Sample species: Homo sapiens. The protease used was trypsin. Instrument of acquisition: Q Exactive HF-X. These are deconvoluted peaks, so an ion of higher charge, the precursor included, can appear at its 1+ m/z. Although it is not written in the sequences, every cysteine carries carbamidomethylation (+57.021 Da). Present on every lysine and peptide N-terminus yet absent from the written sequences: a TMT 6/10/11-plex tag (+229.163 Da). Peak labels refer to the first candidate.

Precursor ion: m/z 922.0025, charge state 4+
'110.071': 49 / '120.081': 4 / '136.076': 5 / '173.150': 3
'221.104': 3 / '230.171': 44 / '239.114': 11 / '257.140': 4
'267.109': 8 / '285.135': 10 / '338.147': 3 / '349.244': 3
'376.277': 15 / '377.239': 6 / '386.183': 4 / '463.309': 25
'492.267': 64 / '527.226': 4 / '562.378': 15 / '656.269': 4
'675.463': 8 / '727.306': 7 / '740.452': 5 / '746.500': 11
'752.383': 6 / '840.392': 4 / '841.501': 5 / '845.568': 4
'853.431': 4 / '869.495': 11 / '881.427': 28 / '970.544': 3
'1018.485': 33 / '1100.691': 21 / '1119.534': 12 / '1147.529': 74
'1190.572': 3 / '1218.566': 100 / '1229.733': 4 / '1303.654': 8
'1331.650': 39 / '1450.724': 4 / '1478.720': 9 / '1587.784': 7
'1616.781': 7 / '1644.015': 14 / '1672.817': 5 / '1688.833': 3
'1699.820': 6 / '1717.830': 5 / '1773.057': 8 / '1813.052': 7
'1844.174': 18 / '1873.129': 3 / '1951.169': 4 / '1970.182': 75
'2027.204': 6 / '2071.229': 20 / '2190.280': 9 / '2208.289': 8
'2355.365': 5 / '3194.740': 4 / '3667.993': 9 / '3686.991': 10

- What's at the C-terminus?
  The residue is lysine (K).

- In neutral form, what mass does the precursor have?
  3683.981 Da, found by subtracting 1.00728 from the m/z and multiplying the difference by 4.

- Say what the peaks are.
  376.277  y1 +K
463.309  y2 +S
562.378  y3 +V
675.463  y4 +L
746.500  y5 +A
845.568  y6 +V
1100.691  y9 +PGT
1229.733  y10 +E
1644.015  y12 +GK
1773.057  y13 +E
377.239  b1 +F
492.267  b2 +D
752.383  b4 +PY
881.427  b5 +E
1018.485  b6 +H
1147.529  b7 +E
1218.566  b8 +A
1331.650  b9 +L
1478.720  b10 +F
1951.169  y15-H2O
349.244  a1
853.431  a5
1119.534  a7
1190.572  a8
1303.654  a9
1450.724  a10
221.104  internal HT-H2O
239.114  internal HT
257.140  internal FH-CO
267.109  internal EH
285.135  internal FH
338.147  internal HEA
386.183  internal FHT
527.226  internal PYEH
656.269  internal PYEHE
727.306  internal PYEHEA
740.452  internal PVEGK
869.495  internal PVEGKE
110.071  immonium H
120.081  immonium F
136.076  immonium Y
230.171  intact tag

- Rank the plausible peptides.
  FDPYEHEALFHTPVEGKEPGTVALVSK
Reliability: 0.99

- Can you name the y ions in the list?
  y1, y2, y3, y4, y5, y6, y9, y10, y12 and y13.

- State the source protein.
  GrpE protein homolog 1, mitochondrial (GRPEL1, Q9HAV7), residues 170 to 196.